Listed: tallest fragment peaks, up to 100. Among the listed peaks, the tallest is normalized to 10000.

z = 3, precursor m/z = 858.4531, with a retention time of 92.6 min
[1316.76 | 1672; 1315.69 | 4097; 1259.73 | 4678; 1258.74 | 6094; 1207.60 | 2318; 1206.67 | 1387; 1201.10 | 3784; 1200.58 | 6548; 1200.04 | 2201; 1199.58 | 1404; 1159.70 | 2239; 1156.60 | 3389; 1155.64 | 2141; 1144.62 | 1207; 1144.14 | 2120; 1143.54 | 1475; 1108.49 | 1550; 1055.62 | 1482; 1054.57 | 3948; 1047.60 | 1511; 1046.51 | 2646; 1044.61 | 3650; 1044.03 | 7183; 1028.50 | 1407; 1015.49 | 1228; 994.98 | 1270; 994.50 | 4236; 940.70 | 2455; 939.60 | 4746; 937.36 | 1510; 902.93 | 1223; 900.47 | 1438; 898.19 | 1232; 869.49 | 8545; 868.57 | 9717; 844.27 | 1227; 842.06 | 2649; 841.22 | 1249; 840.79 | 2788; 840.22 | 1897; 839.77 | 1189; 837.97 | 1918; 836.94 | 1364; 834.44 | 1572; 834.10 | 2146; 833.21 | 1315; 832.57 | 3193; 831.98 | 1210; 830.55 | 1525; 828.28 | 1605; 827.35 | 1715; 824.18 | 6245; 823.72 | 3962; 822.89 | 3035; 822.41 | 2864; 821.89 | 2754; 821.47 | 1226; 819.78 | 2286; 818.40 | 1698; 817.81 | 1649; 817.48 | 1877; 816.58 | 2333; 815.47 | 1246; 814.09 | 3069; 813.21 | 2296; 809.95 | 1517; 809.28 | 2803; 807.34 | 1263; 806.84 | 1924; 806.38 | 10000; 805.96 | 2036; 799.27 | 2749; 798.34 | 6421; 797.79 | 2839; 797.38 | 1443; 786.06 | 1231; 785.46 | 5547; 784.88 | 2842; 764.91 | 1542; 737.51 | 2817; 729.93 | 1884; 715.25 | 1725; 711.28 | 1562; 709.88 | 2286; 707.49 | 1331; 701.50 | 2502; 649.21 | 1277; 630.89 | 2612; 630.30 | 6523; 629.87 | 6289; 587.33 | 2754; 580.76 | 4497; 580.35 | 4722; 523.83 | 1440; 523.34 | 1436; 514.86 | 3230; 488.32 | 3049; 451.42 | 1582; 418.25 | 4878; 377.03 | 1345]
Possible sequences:
- [TMTpro]-LPGEESELVC[Carbamidomethyl]TDAPALVEAIR | 99%
Precursor mass error: -0.2 ppm; Cleavages seen: 14 of 20; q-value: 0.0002; Residues whose order the peaks leave open: P2-E4, S6-E7, P14-L16, E18-A19
Peak assignments: 488.32 [y4]; 587.33 [y5]; 868.57 [y8]; 939.60 [y9]; 1054.57 [y10]; 1155.64 [y11]; 1315.69 [y12]; 764.91 [y14 2+]; 418.25 [b1]; 701.50 [b4]; 830.55 [b5]; 1046.51 [b7]; 1159.70 [b8]; 1258.74 [b9]; 709.88 [b10 2+]; 994.50 [b16 2+]; 1044.03 [b17 2+]; 1143.54 [b19 2+]; 1200.58 [b20 2+]; 1028.50 [b7-H2O]; 940.70 [y9 isotope]; 1047.60 [b7 isotope]; 1055.62 [y10 isotope]; 1259.73 [b9 isotope]; 1316.76 [y12 isotope]

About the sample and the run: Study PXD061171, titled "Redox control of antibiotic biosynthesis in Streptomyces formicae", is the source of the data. Sampled organism(s): Streptomyces formicae. The sample: material: whole-cell biomass; medium: SFM agar; time: 5 days growth. Protease: trypsin. Instrument = Orbitrap Eclipse; fragmentation = CID. Fragments were measured at unit resolution, so match them within 0.5 m/z.